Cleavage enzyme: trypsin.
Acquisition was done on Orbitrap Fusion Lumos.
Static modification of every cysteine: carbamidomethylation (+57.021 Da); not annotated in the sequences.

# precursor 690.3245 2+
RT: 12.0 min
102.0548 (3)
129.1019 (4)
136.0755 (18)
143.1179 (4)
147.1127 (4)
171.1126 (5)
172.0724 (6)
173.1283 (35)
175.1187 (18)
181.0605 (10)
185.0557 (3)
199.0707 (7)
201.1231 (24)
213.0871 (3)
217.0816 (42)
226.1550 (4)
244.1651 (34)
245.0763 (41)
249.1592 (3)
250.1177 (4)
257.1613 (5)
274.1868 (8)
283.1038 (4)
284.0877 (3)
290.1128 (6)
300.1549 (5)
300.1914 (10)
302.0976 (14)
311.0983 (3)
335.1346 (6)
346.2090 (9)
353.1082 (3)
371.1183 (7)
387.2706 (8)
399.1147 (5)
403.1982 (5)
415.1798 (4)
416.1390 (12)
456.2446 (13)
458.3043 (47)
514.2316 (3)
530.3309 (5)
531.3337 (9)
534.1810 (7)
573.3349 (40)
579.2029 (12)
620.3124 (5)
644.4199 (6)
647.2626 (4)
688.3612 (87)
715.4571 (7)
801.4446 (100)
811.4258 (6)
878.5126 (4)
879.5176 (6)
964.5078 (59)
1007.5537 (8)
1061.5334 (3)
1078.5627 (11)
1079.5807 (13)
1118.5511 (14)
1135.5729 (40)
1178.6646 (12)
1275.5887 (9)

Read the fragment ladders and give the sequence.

For precursor m/z 690.3245 and charge 2+: neutral mass 1378.634 Da.

The y ladder begins at 19.018 (water plus a proton) and is read from the C-terminus:
y1 175.1187: +156.1009 = R
y2 274.1868: +99.0681 = V
y3 387.2706: +113.0838 = L/I
y4 458.3043: +71.0337 = A
y5 573.3349: +115.0306 = D
y6 688.3612: +115.0263 = D
y7 801.4446: +113.0834 = L/I
y8 964.5078: +163.0632 = Y
y10 1135.5729: +171.0651 = tentatively G + N, order unknown
What remains between the final y ion and the whole peptide (MH+)? 244.07 = tentatively D + E, or M(+15.99) + P, order unknown

From the N-terminus, the b series, with one proton (1.007) as its origin:
b2 245.0763: +244.0690 = tentatively D + E, or M(+15.99) + P, order unknown
b3 302.0976: +57.0213 = G
b4 416.1390: +114.0414 = N
b5 579.2029: +163.0639 = Y

Result: [244.0690]GNYLDDALVR, incomplete where a mass is shown. I and L are not distinguished.

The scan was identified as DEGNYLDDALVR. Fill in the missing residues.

The gap of 244.0690 is DE, calculated 244.070.
The whole peptide comes to 1378.636 Da, against 1378.634 measured.

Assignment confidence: very high, 99%
Peaks accounted for: 175.1187 [y1], 274.1868 [y2], 387.2706 [y3], 458.3043 [y4], 573.3349 [y5], 688.3612 [y6], 801.4446 [y7], 964.5078 [y8], 1135.5729 [y10], 245.0763 [b2], 302.0976 [b3], 416.1390 [b4], 579.2029 [b5], 257.1613 [y2-17], 1061.5334 [y9-17], 1118.5511 [y10-17], 284.0877 [b3-18], 399.1147 [b4-17], 217.0816 [a2], 172.0724 [internal-GN], 300.1549 [internal-DAL], 335.1346 [internal-GNY], 415.1798 [internal-LDDA], 102.0548 [immonium E], 136.0755 [immonium Y]